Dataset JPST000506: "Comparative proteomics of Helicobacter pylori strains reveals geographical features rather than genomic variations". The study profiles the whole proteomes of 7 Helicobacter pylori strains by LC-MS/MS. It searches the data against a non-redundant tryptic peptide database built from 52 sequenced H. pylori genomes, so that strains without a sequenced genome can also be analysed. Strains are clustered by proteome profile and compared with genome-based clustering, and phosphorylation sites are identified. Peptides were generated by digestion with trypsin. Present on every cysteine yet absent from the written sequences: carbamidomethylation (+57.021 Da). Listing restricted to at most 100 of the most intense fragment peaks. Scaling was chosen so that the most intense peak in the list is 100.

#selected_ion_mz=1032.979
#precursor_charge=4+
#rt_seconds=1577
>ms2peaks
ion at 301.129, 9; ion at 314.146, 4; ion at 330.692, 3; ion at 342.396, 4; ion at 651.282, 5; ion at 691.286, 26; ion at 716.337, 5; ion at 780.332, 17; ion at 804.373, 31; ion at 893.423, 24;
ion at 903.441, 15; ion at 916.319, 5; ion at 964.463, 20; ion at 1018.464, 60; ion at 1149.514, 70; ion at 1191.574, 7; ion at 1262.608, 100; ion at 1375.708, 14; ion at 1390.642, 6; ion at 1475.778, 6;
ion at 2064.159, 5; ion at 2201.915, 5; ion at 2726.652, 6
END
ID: YHDQFIVDMIQGGAGTSTNMNMNEVIANLALEYM[+15.9949]GHK
How sure: 90%
Alternatives: none close
PTMs: oxidation on M34
Theoretical neutral mass: 4127.8849 Da
Intensity explained: 92%
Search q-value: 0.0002
Residues the ladder does not order: Y1-H2, D3-F5, G12-V25, I26-A27, N28-L29, Y33-K37
Annotated peaks: {"301.129": "b2", "314.146": "int. QGGA", "651.282": "y5", "691.286": "b5", "716.337": "y6-CH4SO", "780.332": "y6", "804.373": "b6", "893.423": "y7", "903.441": "b7", "964.463": "y8", "1018.464": "b8", "1149.514": "b9", "1191.574": "y10", "1262.608": "b10", "1375.708": "y12", "1390.642": "b11"}